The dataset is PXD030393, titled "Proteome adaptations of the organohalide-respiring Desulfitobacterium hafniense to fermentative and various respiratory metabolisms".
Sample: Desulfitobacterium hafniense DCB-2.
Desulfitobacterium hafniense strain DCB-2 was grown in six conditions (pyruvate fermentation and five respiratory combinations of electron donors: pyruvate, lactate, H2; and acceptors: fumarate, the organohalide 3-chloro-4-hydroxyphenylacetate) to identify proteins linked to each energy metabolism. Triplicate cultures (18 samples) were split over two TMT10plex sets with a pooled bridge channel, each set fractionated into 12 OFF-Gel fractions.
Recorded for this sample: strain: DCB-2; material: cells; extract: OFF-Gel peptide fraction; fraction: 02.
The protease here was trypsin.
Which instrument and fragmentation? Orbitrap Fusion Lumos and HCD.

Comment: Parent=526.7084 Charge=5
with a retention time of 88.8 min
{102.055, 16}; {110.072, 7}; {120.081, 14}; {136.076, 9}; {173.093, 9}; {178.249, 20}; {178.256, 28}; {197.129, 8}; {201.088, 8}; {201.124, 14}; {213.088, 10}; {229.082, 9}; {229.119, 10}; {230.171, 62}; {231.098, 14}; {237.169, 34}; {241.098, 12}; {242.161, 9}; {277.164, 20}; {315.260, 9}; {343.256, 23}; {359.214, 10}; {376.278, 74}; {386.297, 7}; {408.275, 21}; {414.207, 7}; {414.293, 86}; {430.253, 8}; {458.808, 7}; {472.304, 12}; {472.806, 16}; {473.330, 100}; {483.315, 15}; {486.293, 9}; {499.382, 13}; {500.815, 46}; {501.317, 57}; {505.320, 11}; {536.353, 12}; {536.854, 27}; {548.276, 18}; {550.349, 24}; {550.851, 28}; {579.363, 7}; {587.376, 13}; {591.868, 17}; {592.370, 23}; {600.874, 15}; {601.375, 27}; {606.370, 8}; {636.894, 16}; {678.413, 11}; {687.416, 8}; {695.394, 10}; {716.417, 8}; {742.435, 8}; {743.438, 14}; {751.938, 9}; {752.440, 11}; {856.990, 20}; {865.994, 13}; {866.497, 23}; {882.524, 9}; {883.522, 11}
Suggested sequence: [TMT6plex]-LK[TMT6plex]DGAGVTATELDIAENPK[TMT6plex]
Reliability: high, 99%
Modified residues: a TMT 6/10/11-plex tag on the N-terminus, a TMT 6/10/11-plex tag on K2 and a TMT 6/10/11-plex tag on K19
Theoretical neutral mass: 2628.4943 Da
Precursor mass error: +4.3 ppm
Backbone bonds with an ion: 10 of 18
Protein match: Lipoprotein (Dhaf_1485, B8FP12)
Position in protein: 167-185
Taxon: Desulfitobacterium hafniense
Annotation:
* 376.278 = y1+
* 473.330 = y2+
* 237.169 = y2++
* 587.376 = y3+
* 716.417 = y4+
* 343.256 = b1+
* 408.275 = b3++
* 472.304 = b5++
* 500.815 = b6++
* 550.349 = b7++
* 600.874 = b8++
* 882.524 = y6-H2O+
* 591.868 = b8-H2O++
* 742.435 = b11-H2O++
* 315.260 = a1+
* 102.055 = immonium E
* 230.171 = whole tag
* 501.317 = b6++ M+1
* 550.851 = b7++ M+1
* 592.370 = b8-H2O++ M+1